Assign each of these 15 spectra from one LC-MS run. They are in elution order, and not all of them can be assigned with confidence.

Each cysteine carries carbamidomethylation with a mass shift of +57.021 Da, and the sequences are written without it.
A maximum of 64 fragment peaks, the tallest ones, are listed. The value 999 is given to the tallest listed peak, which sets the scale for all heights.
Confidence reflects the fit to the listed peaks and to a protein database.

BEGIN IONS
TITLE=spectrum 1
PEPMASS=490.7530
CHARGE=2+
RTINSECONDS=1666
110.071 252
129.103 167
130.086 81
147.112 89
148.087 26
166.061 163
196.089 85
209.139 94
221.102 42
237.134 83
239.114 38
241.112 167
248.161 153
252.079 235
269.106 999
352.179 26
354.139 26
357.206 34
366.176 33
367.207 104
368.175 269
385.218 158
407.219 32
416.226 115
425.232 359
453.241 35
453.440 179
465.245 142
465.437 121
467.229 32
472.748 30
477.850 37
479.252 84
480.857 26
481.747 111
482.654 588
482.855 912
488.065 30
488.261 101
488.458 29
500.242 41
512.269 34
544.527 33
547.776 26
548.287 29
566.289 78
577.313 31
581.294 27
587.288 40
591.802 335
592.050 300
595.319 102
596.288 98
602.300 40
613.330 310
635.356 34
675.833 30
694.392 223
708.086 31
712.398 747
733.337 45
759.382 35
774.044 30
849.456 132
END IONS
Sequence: MHVIDHTK
Match confidence: very strong, 99%
PTMs: none
Theoretical neutral mass: 979.4909 Da
Explained intensity: 56%
Bonds covered: 7 of 7
Organism: Homo sapiens
Neutral mass: 979.491 Da
What each peak is: y1 = 147.112; y2 = 248.161; y3 = 385.218; y4 = 500.242; y5 = 613.330; y6 = 712.398; y7 = 849.456; y7(2+) = 425.232; b2 = 269.106; b3 = 368.175; b5 = 596.288; y1-H2O = 129.103; y1-NH3 = 130.086; y3-H2O = 367.207; y5-H2O = 595.319; y6-H2O = 694.392; y7-H2O(2+) = 416.226; a2 = 241.112; precursor-H2O(2+) = 481.747; internal HV-CO = 209.139; internal HT-H2O = 221.102; internal HV = 237.134; internal HT = 239.114; internal DHT = 354.139; internal IDH = 366.176; internal HVID = 465.245; imm(H) = 110.071

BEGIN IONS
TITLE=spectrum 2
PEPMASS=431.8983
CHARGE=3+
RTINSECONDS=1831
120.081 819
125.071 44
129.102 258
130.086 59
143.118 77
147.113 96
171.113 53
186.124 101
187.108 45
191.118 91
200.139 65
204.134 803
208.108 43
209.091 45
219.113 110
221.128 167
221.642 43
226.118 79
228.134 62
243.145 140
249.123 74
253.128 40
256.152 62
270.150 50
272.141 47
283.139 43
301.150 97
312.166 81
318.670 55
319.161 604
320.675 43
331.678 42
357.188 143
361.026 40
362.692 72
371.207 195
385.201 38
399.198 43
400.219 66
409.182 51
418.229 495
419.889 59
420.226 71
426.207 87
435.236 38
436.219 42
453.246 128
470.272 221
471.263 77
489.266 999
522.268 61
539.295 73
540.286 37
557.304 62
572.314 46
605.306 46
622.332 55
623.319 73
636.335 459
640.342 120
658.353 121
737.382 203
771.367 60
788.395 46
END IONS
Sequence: (carb)-AKNLSTFAVDGK
Match confidence: very strong, 99%
PTMs: carbamylation on the N-terminus
Theoretical neutral mass: 1292.6725 Da
Explained intensity: 81%
Bonds covered: 10 of 11
Organism: Homo sapiens
Neutral mass: 1292.673 Da
What each peak is: y1 = 147.113; y2 = 204.134; y3 = 319.161; y4 = 418.229; y5 = 489.266; y6 = 636.335; y6(2+) = 318.670; y7 = 737.382; b2 = 243.145; b3 = 357.188; b4 = 470.272; b5 = 557.304; b6 = 658.353; y1-H2O = 129.102; y1-NH3 = 130.086; y2-H2O = 186.124; y2-NH3 = 187.108; y3-H2O = 301.150; y4-H2O = 400.219; b2-NH3 = 226.118; b4-NH3 = 453.246; b5-H2O = 539.295; b5-H2O(2+) = 270.150; b6-H2O = 640.342; b6-H2O(2+) = 320.675; b7-NH3 = 788.395; internal AV-CO = 143.118; internal AV = 171.113; internal FA-CO = 191.118; internal NL-CO = 200.139; internal FA = 219.113; internal TF-CO = 221.128; internal NL = 228.134; internal TF = 249.123; imm(F) = 120.081

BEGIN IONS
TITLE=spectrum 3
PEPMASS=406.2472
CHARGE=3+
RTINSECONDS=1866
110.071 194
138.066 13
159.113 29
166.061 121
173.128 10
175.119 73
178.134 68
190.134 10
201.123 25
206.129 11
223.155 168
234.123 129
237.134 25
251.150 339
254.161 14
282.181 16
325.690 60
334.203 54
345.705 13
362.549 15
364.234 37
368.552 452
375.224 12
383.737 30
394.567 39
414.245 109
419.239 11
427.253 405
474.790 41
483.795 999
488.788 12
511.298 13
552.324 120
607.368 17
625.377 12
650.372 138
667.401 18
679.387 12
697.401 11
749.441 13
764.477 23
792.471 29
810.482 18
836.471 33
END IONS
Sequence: LHLSVPRPAAR
Match confidence: very strong, 99%
PTMs: none
Theoretical neutral mass: 1215.7200 Da
Explained intensity: 84%
Bonds covered: 7 of 10
Organism: Homo sapiens
Neutral mass: 1215.720 Da
What each peak is: y1 = 175.119; y4 = 414.245; y6 = 667.401; y6(2+) = 334.203; y7(2+) = 383.737; y8(2+) = 427.253; y9(2+) = 483.795; y10(2+) = 552.324; y10(3+) = 368.552; b2 = 251.150; b3 = 364.234; y6-NH3 = 650.372; y6-NH3(2+) = 325.690; y7-NH3 = 749.441; y7-NH3(2+) = 375.224; y8-NH3 = 836.471; y9-H2O(2+) = 474.790; a2 = 223.155; internal LS-CO = 173.128; internal LS = 201.123; internal PR = 254.161; imm(H) = 110.071

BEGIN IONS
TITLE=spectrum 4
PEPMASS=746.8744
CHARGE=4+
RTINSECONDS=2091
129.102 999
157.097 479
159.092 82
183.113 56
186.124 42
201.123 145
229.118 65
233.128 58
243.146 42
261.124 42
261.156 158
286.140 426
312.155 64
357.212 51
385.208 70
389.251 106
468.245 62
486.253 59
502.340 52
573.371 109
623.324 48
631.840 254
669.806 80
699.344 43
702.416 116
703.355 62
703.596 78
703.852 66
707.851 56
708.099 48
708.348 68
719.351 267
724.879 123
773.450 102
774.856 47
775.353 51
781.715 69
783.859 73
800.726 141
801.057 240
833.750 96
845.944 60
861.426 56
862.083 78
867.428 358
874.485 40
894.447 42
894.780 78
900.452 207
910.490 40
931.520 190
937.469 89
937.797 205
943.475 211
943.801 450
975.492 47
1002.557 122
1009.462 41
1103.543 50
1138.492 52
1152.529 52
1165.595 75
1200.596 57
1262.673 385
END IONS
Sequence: GVEVTVGHEQEEGGKWPYAGTAEAIKALG as its M+1 isotope
Match confidence: weak, 50%
Runners-up: GVEVTVGHEQ(deam)EEGGKWPYAGTAEAIKALG - very weak, 5%
Deamidation and a 13C precursor both add about 1 Da.
Neutral mass: 2983.468 Da (M+1 peak)
What each peak is for the leading candidate: b2 = 157.097; b3 = 286.140; b4 = 385.208; b5 = 486.253; b5-H2O = 468.245; a2 = 129.102; a4 = 357.212; internal GGK = 243.146; imm(W) = 159.092

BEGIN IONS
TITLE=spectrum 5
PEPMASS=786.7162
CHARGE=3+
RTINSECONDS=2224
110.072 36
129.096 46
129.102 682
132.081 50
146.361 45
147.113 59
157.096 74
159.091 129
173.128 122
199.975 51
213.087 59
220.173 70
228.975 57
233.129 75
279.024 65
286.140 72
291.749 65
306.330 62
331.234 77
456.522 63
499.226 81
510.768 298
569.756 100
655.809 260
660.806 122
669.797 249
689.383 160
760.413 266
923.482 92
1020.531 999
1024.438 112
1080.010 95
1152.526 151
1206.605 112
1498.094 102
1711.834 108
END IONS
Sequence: TVGHEQEEGGKWPYAGTAEAIK
Match confidence: strong, 90%
PTMs: none
Theoretical neutral mass: 2357.1288 Da
Explained intensity: 71%
Bonds covered: 8 of 21
Organism: Homo sapiens
Neutral mass: 2357.127 Da
What each peak is: y1 = 147.113; y3 = 331.234; y7 = 689.383; y8 = 760.413; y9 = 923.482; y10 = 1020.531; y10(2+) = 510.768; y11 = 1206.605; b10 = 1024.438; b11 = 1152.526; b12(2+) = 669.797; y1-H2O = 129.102; b12-H2O(2+) = 660.806; a2 = 173.128; internal VG = 157.096; imm(H) = 110.072; imm(W) = 159.091

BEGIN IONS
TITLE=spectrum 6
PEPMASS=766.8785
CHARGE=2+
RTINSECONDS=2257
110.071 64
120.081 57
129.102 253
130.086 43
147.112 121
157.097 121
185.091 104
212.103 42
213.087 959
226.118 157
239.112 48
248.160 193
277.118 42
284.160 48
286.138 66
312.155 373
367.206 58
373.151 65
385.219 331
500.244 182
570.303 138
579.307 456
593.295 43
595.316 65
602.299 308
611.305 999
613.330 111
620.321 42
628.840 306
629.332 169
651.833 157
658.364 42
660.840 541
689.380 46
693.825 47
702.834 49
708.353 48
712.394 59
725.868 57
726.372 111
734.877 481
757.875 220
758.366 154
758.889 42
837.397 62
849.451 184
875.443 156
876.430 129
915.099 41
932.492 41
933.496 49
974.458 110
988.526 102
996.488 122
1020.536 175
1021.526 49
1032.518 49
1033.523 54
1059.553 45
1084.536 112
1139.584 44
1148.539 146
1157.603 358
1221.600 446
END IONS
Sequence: PDVPQM(ox)HVIDHTK
Match confidence: very strong, 99%
PTMs: oxidation on M6
Theoretical neutral mass: 1531.7453 Da
Explained intensity: 80%
Bonds covered: 10 of 12
Organism: Homo sapiens
Neutral mass: 1531.742 Da
What each peak is: y1 = 147.112; y2 = 248.160; y3 = 385.219; y4 = 500.244; y5 = 613.330; y6 = 712.394; y7 = 849.451; y8 = 996.488; y10 = 1221.600; y10(2+) = 611.305; y11(2+) = 660.840; b2 = 213.087; b3 = 312.155; b9 = 1033.523; b10 = 1148.539; b12(2+) = 693.825; y1-H2O = 129.102; y1-NH3 = 130.086; y3-H2O = 367.206; y5-H2O = 595.316; y8-CH4SO = 932.492; y10-CH4SO = 1157.603; y10-CH4SO(2+) = 579.307; y10-H2O(2+) = 602.299; y11-CH4SO(2+) = 628.840; y11-H2O(2+) = 651.833; b10-CH4SO = 1084.536; a2 = 185.091; a3 = 284.160; precursor-CH4SO(2+) = 734.877; precursor-H2O(2+) = 757.875; precursor-NH3(2+) = 758.366; internal PQ = 226.118; internal HT = 239.112; internal PQM(ox) = 373.151; imm(H) = 110.071; y8-CH4SO 13C = 933.496

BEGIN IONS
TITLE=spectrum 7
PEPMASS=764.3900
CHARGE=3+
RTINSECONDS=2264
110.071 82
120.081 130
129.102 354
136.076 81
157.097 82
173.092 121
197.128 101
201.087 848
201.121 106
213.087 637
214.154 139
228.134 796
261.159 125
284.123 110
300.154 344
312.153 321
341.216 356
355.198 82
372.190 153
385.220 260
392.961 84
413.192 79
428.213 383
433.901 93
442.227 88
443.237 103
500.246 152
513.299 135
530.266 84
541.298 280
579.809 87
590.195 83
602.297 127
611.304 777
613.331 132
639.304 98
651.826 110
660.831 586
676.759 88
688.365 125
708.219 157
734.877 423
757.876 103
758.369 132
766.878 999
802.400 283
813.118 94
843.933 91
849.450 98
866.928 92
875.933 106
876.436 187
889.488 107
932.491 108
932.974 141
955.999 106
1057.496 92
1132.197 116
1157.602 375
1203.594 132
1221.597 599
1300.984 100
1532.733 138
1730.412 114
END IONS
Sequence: AEVQIFAPDVPQM(ox)HVIDHTK
Match confidence: very strong, 99%
PTMs: oxidation on M13
Theoretical neutral mass: 2290.1416 Da
Explained intensity: 81%
Bonds covered: 12 of 19
Organism: Homo sapiens
Neutral mass: 2290.148 Da
What each peak is: y3 = 385.220; y4 = 500.246; y5 = 613.331; y7 = 849.450; y10 = 1221.597; y10(2+) = 611.304; y11(2+) = 660.831; y13 = 1532.733; y13(2+) = 766.878; y14(2+) = 802.400; y15(2+) = 875.933; b2 = 201.087; b3 = 300.154; b4 = 428.213; b5 = 541.298; b6 = 688.365; y1-H2O = 129.102; y8-CH4SO = 932.491; y10-CH4SO = 1157.602; y10-H2O = 1203.594; y10-H2O(2+) = 602.297; y11-H2O(2+) = 651.826; y13-CH4SO(2+) = 734.877; y13-H2O(2+) = 757.876; y15-CH4SO(2+) = 843.933; y15-H2O(2+) = 866.928; a2 = 173.092; a5 = 513.299; internal VP = 197.128; internal PD = 213.087; internal VQ = 228.134; internal IF = 261.159; internal APD = 284.123; internal PDV = 312.153; internal VQI = 341.216; imm(H) = 110.071; imm(F) = 120.081; y15(2+) 13C = 876.436

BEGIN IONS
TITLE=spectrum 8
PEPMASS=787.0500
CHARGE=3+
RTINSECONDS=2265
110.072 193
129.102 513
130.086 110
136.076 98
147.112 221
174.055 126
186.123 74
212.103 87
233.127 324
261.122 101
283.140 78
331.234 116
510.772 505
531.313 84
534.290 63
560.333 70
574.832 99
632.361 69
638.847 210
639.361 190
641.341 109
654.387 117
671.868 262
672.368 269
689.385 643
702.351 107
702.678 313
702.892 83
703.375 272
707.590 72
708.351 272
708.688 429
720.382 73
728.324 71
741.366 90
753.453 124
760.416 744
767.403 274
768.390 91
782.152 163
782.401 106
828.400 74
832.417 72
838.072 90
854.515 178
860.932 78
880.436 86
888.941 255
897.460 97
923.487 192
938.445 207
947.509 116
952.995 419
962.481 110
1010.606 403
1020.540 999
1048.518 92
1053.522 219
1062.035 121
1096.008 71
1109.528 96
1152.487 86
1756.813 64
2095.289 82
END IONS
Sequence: TVGHEQEEGGKWPYAGTAEAIK as its M+1 isotope
Match confidence: strong, 90%
PTMs: none
Theoretical neutral mass: 2357.1288 Da
Explained intensity: 39%
Bonds covered: 8 of 21
Organism: Homo sapiens
Neutral mass: 2358.128 Da (M+1 peak)
What each peak is: y1 = 147.112; y3 = 331.234; y5 = 531.313; y6 = 632.361; y7 = 689.385; y8 = 760.416; y9 = 923.487; y10 = 1020.540; y10(2+) = 510.772; y1-H2O = 129.102; y1-NH3 = 130.086; y7-NH3 = 672.368; imm(H) = 110.072; imm(Y) = 136.076

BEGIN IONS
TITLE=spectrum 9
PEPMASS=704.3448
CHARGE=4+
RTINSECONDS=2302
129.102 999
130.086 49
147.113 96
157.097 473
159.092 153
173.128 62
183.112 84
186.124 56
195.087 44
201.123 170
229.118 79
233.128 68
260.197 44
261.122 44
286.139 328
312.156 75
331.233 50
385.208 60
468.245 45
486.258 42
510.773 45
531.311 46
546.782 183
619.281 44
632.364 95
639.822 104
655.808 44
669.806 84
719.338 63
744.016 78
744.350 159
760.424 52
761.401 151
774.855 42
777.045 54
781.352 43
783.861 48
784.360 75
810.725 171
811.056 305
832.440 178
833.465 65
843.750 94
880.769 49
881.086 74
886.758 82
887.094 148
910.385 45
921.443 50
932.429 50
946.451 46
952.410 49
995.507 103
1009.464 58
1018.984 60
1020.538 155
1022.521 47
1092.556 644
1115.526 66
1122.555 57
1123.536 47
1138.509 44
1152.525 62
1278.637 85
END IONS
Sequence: GVEVTVGHEQ(deam)EEGGKWPYAGTAEAIKA
Match confidence: strong, 85%
Runners-up: GVEVTVGHEQEEGGKWPYAGTAEAIKA as its M+1 isotope - very weak, 5%
Deamidation and a 13C precursor both add about 1 Da.
PTMs: deamidation on Q10
Theoretical neutral mass: 2813.3508 Da
Explained intensity: 57%
Bonds covered: 8 of 26
Organism: Homo sapiens
Neutral mass: 2813.350 Da
What each peak is for the leading candidate: y3 = 331.233; y5 = 531.311; y8 = 760.424; y21(2+) = 1115.526; y21(3+) = 744.016; y22(3+) = 777.045; y23(3+) = 810.725; y24(3+) = 843.750; y25(3+) = 886.758; b2 = 157.097; b3 = 286.139; b4 = 385.208; b5 = 486.258; y2-NH3 = 201.123; y19-H2O(2+) = 1009.464; b5-H2O = 468.245; b8-H2O = 761.401; b19-H2O(2+) = 1018.984; a2 = 129.102; internal GK = 186.124; internal GH = 195.087; internal VE = 229.118; internal PY-CO = 233.128; internal PY = 261.122; imm(W) = 159.092; y21(3+) 13C = 744.350; y23(3+) 13C = 811.056; y25(3+) 13C = 887.094

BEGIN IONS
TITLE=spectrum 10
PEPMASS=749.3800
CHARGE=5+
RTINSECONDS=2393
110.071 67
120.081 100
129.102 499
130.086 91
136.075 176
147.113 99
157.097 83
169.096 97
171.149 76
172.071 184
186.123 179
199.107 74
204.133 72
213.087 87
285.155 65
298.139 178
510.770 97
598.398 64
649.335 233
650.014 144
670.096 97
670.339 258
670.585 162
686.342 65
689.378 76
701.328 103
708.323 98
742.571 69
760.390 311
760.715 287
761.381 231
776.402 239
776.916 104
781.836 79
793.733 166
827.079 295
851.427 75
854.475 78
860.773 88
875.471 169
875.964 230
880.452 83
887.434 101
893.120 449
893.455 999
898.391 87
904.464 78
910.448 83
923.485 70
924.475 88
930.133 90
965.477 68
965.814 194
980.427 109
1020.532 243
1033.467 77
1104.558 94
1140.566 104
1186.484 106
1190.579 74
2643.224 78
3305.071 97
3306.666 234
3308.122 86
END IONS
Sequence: (ac)-ALRPAEAVSEPTTVAFDVRPGGVVHSFSHNVGPGDK
Match confidence: strong, 90%
PTMs: acetylation on the N-terminus
Theoretical neutral mass: 3741.8863 Da
Explained intensity: 38%
Bonds covered: 9 of 35
Organism: Homo sapiens
Neutral mass: 3741.864 Da
What each peak is: y1 = 147.113; y7 = 686.342; y9 = 910.448; y19(3+) = 649.335; y21(2+) = 1104.558; y22(3+) = 760.390; y24(3+) = 827.079; y25(3+) = 860.773; y26(3+) = 893.120; y1-H2O = 129.102; y1-NH3 = 130.086; internal PAE = 298.139; imm(H) = 110.071; imm(F) = 120.081; y26(3+) 13C = 893.455

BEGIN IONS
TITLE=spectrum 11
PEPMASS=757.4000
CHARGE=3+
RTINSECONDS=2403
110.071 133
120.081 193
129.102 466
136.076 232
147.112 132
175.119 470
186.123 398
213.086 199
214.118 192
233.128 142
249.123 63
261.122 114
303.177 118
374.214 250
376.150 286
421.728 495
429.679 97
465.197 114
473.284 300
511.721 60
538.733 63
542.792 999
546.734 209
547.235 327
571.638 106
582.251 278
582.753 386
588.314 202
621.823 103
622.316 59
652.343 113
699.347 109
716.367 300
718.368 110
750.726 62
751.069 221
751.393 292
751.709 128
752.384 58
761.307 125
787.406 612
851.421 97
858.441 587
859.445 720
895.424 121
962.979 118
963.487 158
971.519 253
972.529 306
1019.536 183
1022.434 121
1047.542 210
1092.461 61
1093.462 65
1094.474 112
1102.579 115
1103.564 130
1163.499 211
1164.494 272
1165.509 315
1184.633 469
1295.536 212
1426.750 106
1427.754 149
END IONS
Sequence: KGTLAANEHYTLLAAQN(deam)VQAR
Match confidence: strong, 90%
PTMs: deamidation on N17
Theoretical neutral mass: 2269.1815 Da
Explained intensity: 31%
Bonds covered: 9 of 20
Neutral mass: 2269.178 Da
What each peak is: y1 = 175.119; y3 = 374.214; y4 = 473.284; y5 = 588.314; y6 = 716.367; y7 = 787.406; y8 = 858.441; y9 = 971.519; b2 = 186.123; y6-NH3 = 699.347; precursor-H2O(3+) = 751.393; imm(H) = 110.071; imm(Y) = 136.076; y9 13C = 972.529

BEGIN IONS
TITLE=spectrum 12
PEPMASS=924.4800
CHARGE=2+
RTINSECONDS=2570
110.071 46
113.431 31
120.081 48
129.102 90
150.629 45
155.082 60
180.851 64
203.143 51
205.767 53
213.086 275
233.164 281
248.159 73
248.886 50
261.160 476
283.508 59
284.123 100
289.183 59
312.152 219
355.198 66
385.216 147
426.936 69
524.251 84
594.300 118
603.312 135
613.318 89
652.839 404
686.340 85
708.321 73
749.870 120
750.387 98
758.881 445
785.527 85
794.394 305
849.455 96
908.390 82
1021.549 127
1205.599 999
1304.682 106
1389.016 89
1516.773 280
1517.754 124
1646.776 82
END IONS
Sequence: IFAPDVPQMHVIDHTK
Match confidence: strong, 90%
PTMs: none
Theoretical neutral mass: 1846.9400 Da
Explained intensity: 75%
Bonds covered: 7 of 15
Organism: Homo sapiens
Neutral mass: 1846.945 Da
What each peak is: y2 = 248.159; y3 = 385.216; y7 = 849.455; y10 = 1205.599; y10(2+) = 603.312; y11 = 1304.682; y11(2+) = 652.839; y13 = 1516.773; y13(2+) = 758.881; y14(2+) = 794.394; b2 = 261.160; y1-H2O = 129.102; y10-H2O(2+) = 594.300; y13-H2O(2+) = 749.870; a2 = 233.164; internal PD = 213.086; internal APD = 284.123; internal PDV = 312.152; imm(H) = 110.071; imm(F) = 120.081

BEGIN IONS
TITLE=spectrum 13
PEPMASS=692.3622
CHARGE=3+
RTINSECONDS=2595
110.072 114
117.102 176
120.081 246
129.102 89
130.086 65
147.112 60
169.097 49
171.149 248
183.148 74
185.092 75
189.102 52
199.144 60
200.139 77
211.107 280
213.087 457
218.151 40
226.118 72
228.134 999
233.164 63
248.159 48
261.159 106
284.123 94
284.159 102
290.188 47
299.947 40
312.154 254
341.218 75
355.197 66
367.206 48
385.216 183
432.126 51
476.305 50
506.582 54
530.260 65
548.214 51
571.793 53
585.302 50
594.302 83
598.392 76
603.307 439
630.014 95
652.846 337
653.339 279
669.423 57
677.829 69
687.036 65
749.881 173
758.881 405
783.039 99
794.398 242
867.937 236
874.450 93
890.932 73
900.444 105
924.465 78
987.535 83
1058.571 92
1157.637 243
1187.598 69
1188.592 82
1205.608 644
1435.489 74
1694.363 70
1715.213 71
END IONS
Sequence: VQIFAPDVPQMHVIDHTK
Match confidence: very strong, 99%
PTMs: none
Theoretical neutral mass: 2074.0670 Da
Explained intensity: 68%
Bonds covered: 9 of 17
Organism: Homo sapiens
Neutral mass: 2074.065 Da
What each peak is: y1 = 147.112; y2 = 248.159; y3 = 385.216; y10 = 1205.608; y10(2+) = 603.307; y11(2+) = 652.846; y13(2+) = 758.881; y14(2+) = 794.398; y15(2+) = 867.937; y16(2+) = 924.465; b2 = 228.134; b3 = 341.218; y1-H2O = 129.102; y1-NH3 = 130.086; y3-H2O = 367.206; y10-H2O = 1187.598; y10-NH3 = 1188.592; y10-H2O(2+) = 594.302; y13-H2O(2+) = 749.881; b2-NH3 = 211.107; a2 = 200.139; internal AP = 169.097; internal PD-CO = 185.092; internal PD = 213.087; internal PQ = 226.118; internal IF-CO = 233.164; internal IF = 261.159; internal APD = 284.123; internal PDV = 312.154; imm(H) = 110.072; imm(F) = 120.081

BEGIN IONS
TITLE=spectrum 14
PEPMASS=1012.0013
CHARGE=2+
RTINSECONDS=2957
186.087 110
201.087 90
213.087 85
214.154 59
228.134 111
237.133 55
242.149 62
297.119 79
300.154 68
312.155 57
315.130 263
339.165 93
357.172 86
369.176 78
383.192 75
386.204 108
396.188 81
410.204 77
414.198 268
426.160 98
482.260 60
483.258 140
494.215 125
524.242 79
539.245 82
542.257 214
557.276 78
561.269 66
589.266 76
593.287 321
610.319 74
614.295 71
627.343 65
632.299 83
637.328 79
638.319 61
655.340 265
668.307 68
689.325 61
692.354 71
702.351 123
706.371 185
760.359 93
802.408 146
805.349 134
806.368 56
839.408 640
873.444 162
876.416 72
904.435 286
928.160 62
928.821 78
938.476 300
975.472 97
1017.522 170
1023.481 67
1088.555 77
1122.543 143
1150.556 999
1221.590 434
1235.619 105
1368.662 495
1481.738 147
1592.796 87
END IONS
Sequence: GGAEVQIFAPDVPQMHVID
Match confidence: very strong, 99%
PTMs: none
Theoretical neutral mass: 2021.9881 Da
Explained intensity: 71%
Bonds covered: 11 of 18
Organism: Homo sapiens
Neutral mass: 2021.988 Da
What each peak is: y4 = 483.258; y5 = 614.295; y7 = 839.408; y8 = 938.476; y10 = 1150.556; y11 = 1221.590; y12 = 1368.662; y13 = 1481.738; b3 = 186.087; b4 = 315.130; b5 = 414.198; b6 = 542.257; b7 = 655.340; b8 = 802.408; b9 = 873.444; b4-H2O = 297.119; b5-H2O = 396.188; b6-H2O = 524.242; b7-H2O = 637.328; b7-NH3 = 638.319; a5 = 386.204; a7 = 627.343; internal AE = 201.087; internal PD = 213.087; internal QI-CO = 214.154; internal VQ = 228.134; internal HV = 237.133; internal QI = 242.149; internal AEV = 300.154; internal PDV = 312.155; internal APDV = 383.192; internal PQMH = 494.215; internal PQMHV = 593.287; internal PDVPQM = 668.307; internal PQMHVI = 706.371

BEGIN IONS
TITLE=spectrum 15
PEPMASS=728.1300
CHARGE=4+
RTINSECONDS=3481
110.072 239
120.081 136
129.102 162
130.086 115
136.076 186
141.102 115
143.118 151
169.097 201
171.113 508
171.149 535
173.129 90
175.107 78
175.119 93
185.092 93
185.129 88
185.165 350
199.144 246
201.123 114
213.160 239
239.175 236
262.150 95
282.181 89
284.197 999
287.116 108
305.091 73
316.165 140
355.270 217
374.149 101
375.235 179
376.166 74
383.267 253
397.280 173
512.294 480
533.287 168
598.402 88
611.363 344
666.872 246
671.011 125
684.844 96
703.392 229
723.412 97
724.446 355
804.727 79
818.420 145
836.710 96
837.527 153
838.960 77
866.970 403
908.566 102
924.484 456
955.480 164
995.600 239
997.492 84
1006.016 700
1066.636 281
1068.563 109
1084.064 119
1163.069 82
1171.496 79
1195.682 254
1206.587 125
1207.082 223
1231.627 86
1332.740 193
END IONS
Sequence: (ac)-ALVLSGCGVYDGTEIHEASAILVHLSR
Match confidence: strong, 90%
PTMs: acetylation on the N-terminus
Theoretical neutral mass: 2908.4753 Da
Explained intensity: 53%
Bonds covered: 17 of 26
Organism: Homo sapiens
Neutral mass: 2908.491 Da
What each peak is: y1 = 175.119; y2 = 262.150; y3 = 375.235; y4 = 512.294; y5 = 611.363; y6 = 724.446; y7 = 837.527; y8 = 908.566; y9 = 995.600; y10 = 1066.636; y11 = 1195.682; y12 = 1332.740; y12(2+) = 666.872; y13(2+) = 723.412; y16(2+) = 866.970; y17(2+) = 924.484; y18(2+) = 1006.016; y18(3+) = 671.011; y20(2+) = 1084.064; a2 = 199.144; internal LS-CO = 173.129; internal AI = 185.129; internal LV-CO = 185.165; internal LS = 201.123; internal LV = 213.160; internal SGC = 305.091; internal GCGV = 374.149; internal AILV = 397.280; imm(H) = 110.072; imm(Y) = 136.076

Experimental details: Organism(s): Homo sapiens. Fragmentation was done with HCD.